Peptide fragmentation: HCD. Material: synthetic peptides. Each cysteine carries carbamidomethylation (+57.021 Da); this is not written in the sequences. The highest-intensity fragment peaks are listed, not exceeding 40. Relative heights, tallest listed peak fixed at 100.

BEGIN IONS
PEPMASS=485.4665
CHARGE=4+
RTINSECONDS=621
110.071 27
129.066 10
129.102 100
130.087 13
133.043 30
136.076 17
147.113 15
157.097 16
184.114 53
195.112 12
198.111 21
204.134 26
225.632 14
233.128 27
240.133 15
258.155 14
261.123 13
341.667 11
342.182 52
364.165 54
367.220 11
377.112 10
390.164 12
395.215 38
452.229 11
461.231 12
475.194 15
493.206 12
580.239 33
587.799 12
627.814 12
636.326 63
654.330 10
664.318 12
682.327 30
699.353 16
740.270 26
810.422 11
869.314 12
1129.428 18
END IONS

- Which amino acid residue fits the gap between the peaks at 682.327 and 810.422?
  The spacing comes out at 128.095. That corresponds to lysine (K), residue mass 128.095.

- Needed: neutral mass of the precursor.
  The m/z less the proton mass (1.00728), all multiplied by 4, is 1937.837 Da.

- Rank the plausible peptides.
  RTHTGEKPYECSECGK (prob. 99%)

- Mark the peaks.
  imm(H) at 110.071, y1-H2O at 129.102, y1-NH3 at 130.087, imm(C(cam)) at 133.043, imm(Y) at 136.076, y1 at 147.113, b3++ at 198.111, y2 at 204.134, internal PY-CO at 233.128, b2 at 258.155, internal PY at 261.123, b6++ at 341.667, y3 at 364.165, a3 at 367.220, internal ECS at 377.112, internal PYE at 390.164, b3 at 395.215, y4-H2O at 475.194, y4 at 493.206, y5 at 580.239, a6 at 654.330, b6-H2O at 664.318, b6 at 682.327, y6 at 740.270, b7 at 810.422, y7 at 869.314, y9 at 1129.428

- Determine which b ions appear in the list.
  b2, b3, b6 and b7.

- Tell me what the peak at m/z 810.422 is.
  The ion b7 accounts for m/z 810.422: the first 7 residues (RTHTGEK), charge 1+.